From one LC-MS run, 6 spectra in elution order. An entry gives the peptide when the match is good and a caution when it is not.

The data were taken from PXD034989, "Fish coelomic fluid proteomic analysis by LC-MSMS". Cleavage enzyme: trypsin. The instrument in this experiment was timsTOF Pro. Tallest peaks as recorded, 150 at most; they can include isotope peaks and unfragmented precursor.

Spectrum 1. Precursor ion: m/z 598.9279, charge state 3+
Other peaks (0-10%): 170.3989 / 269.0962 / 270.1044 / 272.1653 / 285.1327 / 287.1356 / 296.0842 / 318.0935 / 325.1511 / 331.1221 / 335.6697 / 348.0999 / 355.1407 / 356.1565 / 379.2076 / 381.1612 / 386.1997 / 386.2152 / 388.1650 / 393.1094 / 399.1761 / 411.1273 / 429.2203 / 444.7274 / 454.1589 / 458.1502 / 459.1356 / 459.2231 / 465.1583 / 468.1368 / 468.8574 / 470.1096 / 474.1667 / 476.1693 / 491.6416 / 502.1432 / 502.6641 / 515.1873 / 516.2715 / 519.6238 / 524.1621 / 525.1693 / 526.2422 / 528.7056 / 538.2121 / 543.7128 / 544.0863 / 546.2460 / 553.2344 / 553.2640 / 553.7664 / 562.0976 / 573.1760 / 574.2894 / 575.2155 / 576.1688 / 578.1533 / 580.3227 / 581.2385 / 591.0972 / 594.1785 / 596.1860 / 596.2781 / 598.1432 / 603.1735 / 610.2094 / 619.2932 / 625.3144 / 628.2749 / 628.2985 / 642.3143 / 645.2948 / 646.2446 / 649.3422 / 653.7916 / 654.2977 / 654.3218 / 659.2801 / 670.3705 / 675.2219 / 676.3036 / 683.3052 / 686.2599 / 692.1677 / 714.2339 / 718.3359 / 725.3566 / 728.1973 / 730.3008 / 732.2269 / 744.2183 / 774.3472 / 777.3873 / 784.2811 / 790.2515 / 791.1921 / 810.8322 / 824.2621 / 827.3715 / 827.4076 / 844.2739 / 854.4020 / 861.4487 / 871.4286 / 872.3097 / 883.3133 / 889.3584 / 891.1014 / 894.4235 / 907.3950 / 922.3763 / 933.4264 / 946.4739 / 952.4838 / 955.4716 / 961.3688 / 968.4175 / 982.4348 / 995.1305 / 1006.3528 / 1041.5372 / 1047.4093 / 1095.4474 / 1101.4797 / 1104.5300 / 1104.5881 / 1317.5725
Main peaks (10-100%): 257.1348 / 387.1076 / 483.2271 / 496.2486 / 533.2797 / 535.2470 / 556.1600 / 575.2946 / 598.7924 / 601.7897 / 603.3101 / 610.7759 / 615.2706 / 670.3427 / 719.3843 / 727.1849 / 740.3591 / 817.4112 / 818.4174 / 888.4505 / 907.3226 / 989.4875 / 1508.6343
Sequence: TGQSDSDDTAFHFNPR, probability 0.99
Peak annotations: y3 386.2152, y4 533.2797, y5 670.3427, y5++ 335.6697, y6 817.4112, y7 888.4505, y7++ 444.7274, y8 989.4875, y9 1104.5300, y11++ 653.7916, y13 1508.6343, b3 287.1356, b9 907.3226, b15++ 810.8322, y7-NH3 871.4286, b3-NH3 270.1044, b4-H2O 356.1565, int. DSD 318.0935, int. QSD 331.1221, int. HFN 399.1761, int. FHFN 546.2460, y11++ 13C 654.2977, y6 13C 818.4174

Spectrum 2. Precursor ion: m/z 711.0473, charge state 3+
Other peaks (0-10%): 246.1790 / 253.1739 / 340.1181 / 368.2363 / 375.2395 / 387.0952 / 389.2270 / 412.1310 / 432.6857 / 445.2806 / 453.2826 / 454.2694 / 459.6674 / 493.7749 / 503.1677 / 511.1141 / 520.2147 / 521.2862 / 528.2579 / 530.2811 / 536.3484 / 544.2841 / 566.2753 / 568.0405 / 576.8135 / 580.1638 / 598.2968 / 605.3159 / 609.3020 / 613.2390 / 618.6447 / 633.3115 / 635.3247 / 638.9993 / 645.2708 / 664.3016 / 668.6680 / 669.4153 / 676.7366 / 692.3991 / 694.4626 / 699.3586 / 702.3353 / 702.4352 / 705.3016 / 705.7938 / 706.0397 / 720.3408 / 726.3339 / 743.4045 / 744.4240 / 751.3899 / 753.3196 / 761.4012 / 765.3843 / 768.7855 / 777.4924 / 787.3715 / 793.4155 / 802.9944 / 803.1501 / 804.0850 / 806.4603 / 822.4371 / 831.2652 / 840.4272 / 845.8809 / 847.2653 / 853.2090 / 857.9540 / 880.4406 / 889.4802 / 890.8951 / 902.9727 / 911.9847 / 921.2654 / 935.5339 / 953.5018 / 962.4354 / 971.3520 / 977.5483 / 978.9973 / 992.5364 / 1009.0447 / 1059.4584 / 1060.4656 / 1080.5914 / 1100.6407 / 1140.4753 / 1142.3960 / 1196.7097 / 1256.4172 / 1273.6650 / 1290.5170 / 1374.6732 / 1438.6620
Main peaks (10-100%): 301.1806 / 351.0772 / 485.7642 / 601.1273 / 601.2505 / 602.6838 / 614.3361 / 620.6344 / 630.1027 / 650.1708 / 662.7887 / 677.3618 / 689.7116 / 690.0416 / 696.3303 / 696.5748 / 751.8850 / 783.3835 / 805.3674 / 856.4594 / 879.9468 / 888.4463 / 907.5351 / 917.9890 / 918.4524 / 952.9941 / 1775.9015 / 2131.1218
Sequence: NLKPIKPM[Oxidation]QFLGDEETVR, probability 0.99
Peak annotations: y3 375.2395, y5 633.3115, y7 805.3674, y8 918.4524, y13++ 783.3835, y15 1775.9015, y15++ 888.4463, y17++ 1009.0447, b4 453.2826, b6 694.4626, b12++ 692.3991, b17++ 978.9973, y7-H2O 787.3715, y13-CH4SO++ 751.3899, y15-CH4SO++ 856.4594, y15-NH3++ 879.9468, precursor-CH4SO+++ 689.7116, precursor 2131.1218, precursor-CH4SO+++ 13C 690.0416, y15-NH3++ 13C 880.4406

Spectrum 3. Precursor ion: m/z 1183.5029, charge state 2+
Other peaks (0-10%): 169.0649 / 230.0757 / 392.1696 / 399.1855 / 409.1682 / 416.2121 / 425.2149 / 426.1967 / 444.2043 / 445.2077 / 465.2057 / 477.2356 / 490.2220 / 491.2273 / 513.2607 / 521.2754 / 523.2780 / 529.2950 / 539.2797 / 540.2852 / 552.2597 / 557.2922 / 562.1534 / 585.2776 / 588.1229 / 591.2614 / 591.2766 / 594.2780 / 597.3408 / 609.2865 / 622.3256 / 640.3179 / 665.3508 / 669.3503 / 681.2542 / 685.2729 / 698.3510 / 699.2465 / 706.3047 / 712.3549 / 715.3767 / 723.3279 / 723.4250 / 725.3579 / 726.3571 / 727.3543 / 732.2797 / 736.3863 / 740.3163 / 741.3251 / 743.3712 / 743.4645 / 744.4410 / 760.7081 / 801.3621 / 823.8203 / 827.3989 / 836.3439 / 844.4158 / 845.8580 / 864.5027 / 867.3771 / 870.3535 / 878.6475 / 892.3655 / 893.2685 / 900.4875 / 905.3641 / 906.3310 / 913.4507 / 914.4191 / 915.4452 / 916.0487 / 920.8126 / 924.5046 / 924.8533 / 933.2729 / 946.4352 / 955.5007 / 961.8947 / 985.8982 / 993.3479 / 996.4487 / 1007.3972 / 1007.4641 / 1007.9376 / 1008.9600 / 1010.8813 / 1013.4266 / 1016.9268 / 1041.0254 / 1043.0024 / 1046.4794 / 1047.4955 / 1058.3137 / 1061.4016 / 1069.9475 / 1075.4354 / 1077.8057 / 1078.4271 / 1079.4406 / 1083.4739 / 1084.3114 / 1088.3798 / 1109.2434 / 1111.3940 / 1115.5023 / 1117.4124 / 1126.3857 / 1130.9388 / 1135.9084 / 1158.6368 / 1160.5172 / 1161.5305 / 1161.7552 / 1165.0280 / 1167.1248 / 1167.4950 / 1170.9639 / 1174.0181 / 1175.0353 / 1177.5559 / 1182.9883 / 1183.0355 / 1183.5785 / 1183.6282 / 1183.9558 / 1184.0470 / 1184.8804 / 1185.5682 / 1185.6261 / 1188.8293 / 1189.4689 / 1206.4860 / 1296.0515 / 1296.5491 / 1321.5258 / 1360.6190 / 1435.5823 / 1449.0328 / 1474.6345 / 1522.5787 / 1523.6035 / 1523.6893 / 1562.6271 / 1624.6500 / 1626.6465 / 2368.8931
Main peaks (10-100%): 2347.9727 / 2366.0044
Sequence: DNLTLWTSDNQADGEDTEEGR, probability 0.90
Peak annotations: y4 490.2220, y5 591.2766, y6 706.3047, y8 892.3655, y9 1007.3972, y10 1078.4271, y11 1206.4860, y13 1435.5823, y14 1522.5787, y16++ 905.3641, y17++ 961.8947, b2 230.0757, b4 444.2043, b5 557.2922, b6 743.3712, b7 844.4158, b9 1046.4794, b10 1160.5172, b13 1474.6345, y10-NH3 1061.4016, y11-NH3 1189.4689, b4-H2O 426.1967, b5-H2O 539.2797, b6-H2O 725.3579, b7-NH3 827.3989, b8-H2O 913.4507, b8-NH3 914.4191, a4 416.2121, a5 529.2950, a6 715.3767, precursor 2366.0044, y4 13C 491.2273, b5-H2O 13C 540.2852, b6-H2O 13C 726.3571, b6-H2O 13C2 727.3543, b10 13C 1161.5305

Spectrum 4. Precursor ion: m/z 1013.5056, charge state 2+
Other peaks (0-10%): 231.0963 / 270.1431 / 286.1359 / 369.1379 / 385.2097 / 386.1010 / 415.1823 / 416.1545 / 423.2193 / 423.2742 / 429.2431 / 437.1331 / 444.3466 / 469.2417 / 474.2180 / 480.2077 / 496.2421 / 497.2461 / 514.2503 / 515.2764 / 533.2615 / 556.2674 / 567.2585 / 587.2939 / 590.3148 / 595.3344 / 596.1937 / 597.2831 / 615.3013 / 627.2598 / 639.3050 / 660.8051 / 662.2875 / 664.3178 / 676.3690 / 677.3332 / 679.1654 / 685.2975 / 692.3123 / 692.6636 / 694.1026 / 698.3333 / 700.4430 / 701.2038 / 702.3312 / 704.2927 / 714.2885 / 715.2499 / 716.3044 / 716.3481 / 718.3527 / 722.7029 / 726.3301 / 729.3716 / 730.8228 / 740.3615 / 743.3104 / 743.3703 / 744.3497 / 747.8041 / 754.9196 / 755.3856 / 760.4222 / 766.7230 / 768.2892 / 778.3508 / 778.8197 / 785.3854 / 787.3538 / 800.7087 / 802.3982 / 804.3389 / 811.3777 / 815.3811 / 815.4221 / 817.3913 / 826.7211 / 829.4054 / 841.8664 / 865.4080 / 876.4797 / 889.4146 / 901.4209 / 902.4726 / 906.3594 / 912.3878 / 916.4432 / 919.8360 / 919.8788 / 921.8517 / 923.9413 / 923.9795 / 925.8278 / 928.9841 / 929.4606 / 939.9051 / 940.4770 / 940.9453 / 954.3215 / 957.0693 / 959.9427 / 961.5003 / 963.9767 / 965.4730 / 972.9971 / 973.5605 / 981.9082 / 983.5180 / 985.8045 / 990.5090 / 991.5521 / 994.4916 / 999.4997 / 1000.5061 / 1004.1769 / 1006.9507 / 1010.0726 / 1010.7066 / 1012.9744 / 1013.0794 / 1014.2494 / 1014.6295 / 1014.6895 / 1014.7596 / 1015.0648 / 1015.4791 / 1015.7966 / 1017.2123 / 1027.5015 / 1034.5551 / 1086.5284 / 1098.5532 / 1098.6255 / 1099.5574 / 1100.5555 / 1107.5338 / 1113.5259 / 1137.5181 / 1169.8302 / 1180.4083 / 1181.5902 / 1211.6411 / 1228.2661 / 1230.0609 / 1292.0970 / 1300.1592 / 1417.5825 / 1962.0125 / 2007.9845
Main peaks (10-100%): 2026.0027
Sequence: VPSTETEALASSLM[Oxidation]GLFEK, probability 0.90
Peak annotations: y6 740.3615, y8 940.4770, y10 1098.5532, y11 1211.6411, y18++ 963.9767, b4 385.2097, b5 514.2503, b6 615.3013, b7 744.3497, b8 815.3811, b10 999.4997, b11 1086.5284, y6-CH4SO 676.3690, y8-CH4SO 876.4797, y10-CH4SO 1034.5551, b5-H2O 496.2421, b6-H2O 597.2831, b7-H2O 726.3301, a7 716.3481, precursor 2026.0027, b5-H2O 13C 497.2461, b10 13C 1000.5061, y10 13C 1099.5574

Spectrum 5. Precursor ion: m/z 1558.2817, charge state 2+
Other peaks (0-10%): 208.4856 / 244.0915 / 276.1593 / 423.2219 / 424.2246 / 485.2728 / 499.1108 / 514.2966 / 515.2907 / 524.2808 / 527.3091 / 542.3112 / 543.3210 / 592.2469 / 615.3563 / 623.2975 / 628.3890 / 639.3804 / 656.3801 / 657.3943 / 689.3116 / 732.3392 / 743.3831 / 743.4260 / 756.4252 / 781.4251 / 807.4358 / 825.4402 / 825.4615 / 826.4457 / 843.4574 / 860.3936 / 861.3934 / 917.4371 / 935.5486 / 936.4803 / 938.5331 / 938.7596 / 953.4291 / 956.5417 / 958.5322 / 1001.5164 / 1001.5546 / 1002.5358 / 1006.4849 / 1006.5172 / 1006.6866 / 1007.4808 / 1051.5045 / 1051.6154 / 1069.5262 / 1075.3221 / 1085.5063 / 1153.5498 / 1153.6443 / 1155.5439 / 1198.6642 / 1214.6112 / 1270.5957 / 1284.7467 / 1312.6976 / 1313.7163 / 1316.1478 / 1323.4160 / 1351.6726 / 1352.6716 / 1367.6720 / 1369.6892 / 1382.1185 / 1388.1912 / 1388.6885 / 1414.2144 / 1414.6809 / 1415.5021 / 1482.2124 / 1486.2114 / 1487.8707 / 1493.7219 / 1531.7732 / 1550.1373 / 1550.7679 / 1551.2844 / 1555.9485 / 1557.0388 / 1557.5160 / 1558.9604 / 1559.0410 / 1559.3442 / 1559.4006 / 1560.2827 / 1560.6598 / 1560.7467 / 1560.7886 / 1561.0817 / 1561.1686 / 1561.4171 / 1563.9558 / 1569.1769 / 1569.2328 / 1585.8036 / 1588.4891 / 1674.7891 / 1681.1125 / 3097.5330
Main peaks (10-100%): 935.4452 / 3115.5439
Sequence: TAVAAAGLTSLLENEGSYTIFAPTNEAFEK, probability 0.60
Peak annotations: y2 276.1593, y3 423.2219, y5 623.2975, y8 935.4452, y9 1006.4849, y10 1153.5498, y12 1367.6720, y15 1674.7891, y24++ 1316.1478, y25++ 1351.6726, b6 485.2728, b9 756.4252, b10 843.4574, b11 956.5417, b13 1198.6642, b14 1312.6976, b17 1585.8036, y8-H2O 917.4371, b7-H2O 524.2808, b10-H2O 825.4402, b11-H2O 938.5331, b12-H2O 1051.6154, precursor 3115.5439, y3 13C 424.2246, b10-H2O 13C 826.4457

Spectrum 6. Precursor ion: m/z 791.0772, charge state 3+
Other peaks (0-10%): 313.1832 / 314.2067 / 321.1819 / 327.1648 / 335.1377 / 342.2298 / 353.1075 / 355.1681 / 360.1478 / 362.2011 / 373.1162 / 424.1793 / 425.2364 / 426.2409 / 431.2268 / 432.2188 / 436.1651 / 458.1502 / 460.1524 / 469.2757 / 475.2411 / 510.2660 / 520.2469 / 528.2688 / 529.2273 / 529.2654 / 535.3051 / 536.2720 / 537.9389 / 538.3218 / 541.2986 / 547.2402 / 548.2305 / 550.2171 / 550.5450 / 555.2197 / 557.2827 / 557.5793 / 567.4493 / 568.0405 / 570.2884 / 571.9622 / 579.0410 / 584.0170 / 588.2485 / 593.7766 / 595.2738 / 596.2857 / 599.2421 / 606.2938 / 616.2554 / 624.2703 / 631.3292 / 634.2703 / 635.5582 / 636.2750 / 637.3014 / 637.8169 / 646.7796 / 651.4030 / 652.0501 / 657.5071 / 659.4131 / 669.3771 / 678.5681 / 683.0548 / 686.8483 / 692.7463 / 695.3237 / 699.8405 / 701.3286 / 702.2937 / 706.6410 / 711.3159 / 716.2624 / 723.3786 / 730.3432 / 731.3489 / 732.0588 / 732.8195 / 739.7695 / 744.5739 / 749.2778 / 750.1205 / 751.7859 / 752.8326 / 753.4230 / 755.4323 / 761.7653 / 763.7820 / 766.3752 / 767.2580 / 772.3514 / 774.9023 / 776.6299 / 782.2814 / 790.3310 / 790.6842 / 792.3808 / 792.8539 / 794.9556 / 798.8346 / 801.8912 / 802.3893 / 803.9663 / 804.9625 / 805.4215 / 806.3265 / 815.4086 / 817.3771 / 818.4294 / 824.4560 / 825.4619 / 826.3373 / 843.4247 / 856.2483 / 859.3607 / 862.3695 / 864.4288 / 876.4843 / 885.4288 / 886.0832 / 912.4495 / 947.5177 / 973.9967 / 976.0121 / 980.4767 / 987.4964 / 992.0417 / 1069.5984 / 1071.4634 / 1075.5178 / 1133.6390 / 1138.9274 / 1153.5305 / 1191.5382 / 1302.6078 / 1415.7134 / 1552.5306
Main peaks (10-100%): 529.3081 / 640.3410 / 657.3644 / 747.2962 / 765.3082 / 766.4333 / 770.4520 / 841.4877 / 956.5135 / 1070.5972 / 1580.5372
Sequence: DGSISSSMPVLDLIDAIQPGSIR, probability 0.90
Peak annotations: y5 529.3081, y6 657.3644, y7 770.4520, y8 841.4877, y9 956.5135, y10 1069.5984, y10++ 535.3051, y14++ 755.4323, y15++ 803.9663, b6 547.2402, b7 634.2703, b8 765.3082, b9 862.3695, b13 1302.6078, b14 1415.7134, y6-NH3 640.3410, y7-NH3 753.4230, y8-NH3 824.4560, y15-H2O++ 794.9556, y18-H2O++ 947.5177, b6-H2O 529.2273, b7-H2O 616.2554, b8-H2O 747.2962, int. PVLD 425.2364, int. PVLDL 538.3218, int. PVLDLI 651.4030